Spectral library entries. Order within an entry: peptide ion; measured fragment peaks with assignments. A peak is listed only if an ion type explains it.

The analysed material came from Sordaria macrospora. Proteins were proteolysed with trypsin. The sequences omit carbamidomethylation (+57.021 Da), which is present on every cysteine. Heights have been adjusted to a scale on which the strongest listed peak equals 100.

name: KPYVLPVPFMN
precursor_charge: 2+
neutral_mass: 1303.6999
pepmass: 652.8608
productMz: [104.053, 120.081, 133.061, 136.076, 217.133, 226.155, 245.128, 247.075, 261.124, 264.102, 360.191, 371.207, 376.167, 411.174, 447.775, 473.277, 488.288, 491.194, 508.221, 570.329, 601.370, 698.428, 769.497, 797.491, 1013.624, 1041.608, 1172.647]
i: [36.5, 18.7, 44.1, 8.1, 21.1, 8.5, 46.5, 6.7, 5.3, 37.7, 15.7, 3.1, 12.4, 2.5, 3.8, 9.3, 11.7, 10.1, 38.7, 3.2, 31.2, 2.6, 12.9, 100.0, 3.3, 47.9, 3.0]
ann: ["M immonium", "F immonium", "y1", "Y immonium", "int. PF-28", "b2", "int. PF", "y2-17", "int. PY", "y2", "int. PYV", "b3-18", "int. PFM", "y3", "b8^2", "int. PYVL", "b4", "y4-17", "y4", "int. PYVLP", "b5", "b6", "a7", "b7", "a9", "b9", "b10"]
ID confidence: firm

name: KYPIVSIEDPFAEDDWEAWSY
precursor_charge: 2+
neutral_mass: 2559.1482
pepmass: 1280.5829
productMz: [251.103, 269.113, 292.165, 310.212, 345.155, 387.167, 397.245, 431.143, 445.204, 455.193, 473.274, 502.303, 560.235, 573.378, 584.340, 601.371, 639.368, 675.257, 688.401, 801.494, 930.526, 1045.554, 1289.672, 1360.709, 1719.810, 1905.880, 2034.938, 2105.975]
i: [10.1, 24.8, 14.6, 37.2, 8.0, 17.1, 14.4, 12.7, 17.2, 23.5, 11.7, 19.0, 26.4, 12.8, 9.4, 35.8, 12.2, 33.4, 12.9, 16.6, 16.5, 100.0, 28.2, 23.0, 14.9, 14.6, 17.5, 24.0]
ann: ["y2-18", "y2", "b2", "int. PIV", "int. AWS", "int. WEA", "int. PIVS", "int. AEDD", "int. PFAE", "y3", "int. YPIV", "b4", "int. PFAED", "a5", "b5-17", "b5", "int. PIVSIE", "int. PFAEDD", "b6", "b7", "b8", "b9", "b11", "b12", "b15", "b16", "b17", "b18"]
ID confidence: firm